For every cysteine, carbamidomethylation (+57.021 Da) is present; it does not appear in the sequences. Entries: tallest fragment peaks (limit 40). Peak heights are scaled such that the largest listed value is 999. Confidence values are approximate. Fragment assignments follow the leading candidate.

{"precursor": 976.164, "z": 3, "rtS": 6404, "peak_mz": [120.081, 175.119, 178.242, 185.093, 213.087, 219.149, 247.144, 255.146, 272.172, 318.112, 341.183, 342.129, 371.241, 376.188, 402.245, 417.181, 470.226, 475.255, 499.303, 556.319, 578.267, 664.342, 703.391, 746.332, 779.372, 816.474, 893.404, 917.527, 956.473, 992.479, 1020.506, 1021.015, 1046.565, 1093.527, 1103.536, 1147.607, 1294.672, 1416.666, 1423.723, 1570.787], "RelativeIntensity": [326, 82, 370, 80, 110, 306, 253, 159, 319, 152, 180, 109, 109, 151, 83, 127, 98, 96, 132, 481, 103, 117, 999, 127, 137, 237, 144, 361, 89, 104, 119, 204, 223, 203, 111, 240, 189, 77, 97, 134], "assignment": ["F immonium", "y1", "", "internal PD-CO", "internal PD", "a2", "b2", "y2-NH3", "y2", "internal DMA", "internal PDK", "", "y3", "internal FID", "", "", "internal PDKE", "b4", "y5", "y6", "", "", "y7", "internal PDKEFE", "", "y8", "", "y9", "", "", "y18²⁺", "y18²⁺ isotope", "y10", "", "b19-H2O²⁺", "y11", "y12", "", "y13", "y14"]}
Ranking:
1. VFIDMAPLPDKEFEFTETIFGGAVPR | 99%
Modified residues: none
Chemical formula: C137H204N30O39S
Explained intensity: 79%
Bond coverage: 16 of 25
Measured neutral mass: 2925.470 Da
Cleavage: one end was not made by the enzyme
Stretches of unproven order: V1-F2, I3-D4, M5-L8, P9-E12, G22-A23

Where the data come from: Source organism: Moorella thermoacetica ATCC 39073. Recorded for this sample: strain: ATCC 39073. The proteins had been digested by trypsin. Setup: Orbitrap Fusion Lumos, HCD.